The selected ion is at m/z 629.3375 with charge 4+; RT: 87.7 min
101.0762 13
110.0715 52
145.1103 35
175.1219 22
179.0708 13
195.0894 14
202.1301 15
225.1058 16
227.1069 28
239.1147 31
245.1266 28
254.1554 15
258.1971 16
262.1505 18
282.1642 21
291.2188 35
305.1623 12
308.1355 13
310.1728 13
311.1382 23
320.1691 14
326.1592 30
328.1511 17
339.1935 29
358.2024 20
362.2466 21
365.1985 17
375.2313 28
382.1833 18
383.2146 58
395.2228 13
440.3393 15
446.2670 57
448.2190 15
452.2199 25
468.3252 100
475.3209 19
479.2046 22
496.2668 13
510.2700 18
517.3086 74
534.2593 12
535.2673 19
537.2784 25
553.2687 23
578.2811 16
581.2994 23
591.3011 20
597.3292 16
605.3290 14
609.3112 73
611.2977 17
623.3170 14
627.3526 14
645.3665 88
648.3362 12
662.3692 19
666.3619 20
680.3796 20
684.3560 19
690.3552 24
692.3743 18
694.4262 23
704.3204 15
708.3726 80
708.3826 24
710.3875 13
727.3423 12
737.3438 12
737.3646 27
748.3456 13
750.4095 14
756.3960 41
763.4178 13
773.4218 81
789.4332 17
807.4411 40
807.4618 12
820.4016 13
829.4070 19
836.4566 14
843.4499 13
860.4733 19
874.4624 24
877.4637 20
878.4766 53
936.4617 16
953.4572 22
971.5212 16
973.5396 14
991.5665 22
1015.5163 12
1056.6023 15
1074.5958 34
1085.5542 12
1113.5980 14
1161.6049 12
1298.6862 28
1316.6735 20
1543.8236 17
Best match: (+144.10)-HTPEVVAITHSLNPTQQAALSR (secure)
PTMs: an iTRAQ 4-plex tag on the N-terminus; Molecular formula: C106[13C]3H180N33[15N]O34; Precursor error: -10.5 ppm; Protein: Phytoene/squalene synthase family protein (DN052_15185, A0A2W1K0G9); Residues whose order the peaks leave open: P3-E4, T9-L12
Interpreted peaks:
175.1219  y1
262.1505  y2
375.2313  y3
446.2670  y4
517.3086  y5
645.3665  y6
773.4218  y7
874.4624  y8
971.5212  y9
1085.5542  y10
282.1642  b1
383.2146  b2
609.3112  b4
305.1623  b4^2+
708.3826  b5
807.4411  b6
878.4766  b7
991.5665  b8
1543.8236  b13
690.3552  b18^3+
245.1266  y2-NH3
358.2024  y3-NH3
627.3526  y6-H2O
756.3960  y7-NH3
365.1985  b2-H2O
591.3011  b4-H2O
789.4332  b6-H2O
395.2228  b6-H2O^2+
860.4733  b7-H2O
973.5396  b8-H2O
1074.5958  b9-H2O
1298.6862  b11-H2O
763.4178  b13-H2O^2+
1161.6049  b21-H2O^2+
680.3796  a5
239.1147  internal-TH
328.1511  internal-TPE
452.2199  internal-HSLN
110.0715  H immonium
145.1103  tag ion

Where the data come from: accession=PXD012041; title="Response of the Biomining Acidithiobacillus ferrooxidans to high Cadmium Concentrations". The material is from Acidithiobacillus ferrooxidans ATCC 53993. Sample details: strain: ATCC 53993; material: cells; itraq mix: control (114), adapted to 100 mM CdSO4 (115), 60 min shock in 75 mM CdSO4 (116). Proteolysis was carried out with trypsin. The instrument in this experiment was TripleTOF 5600.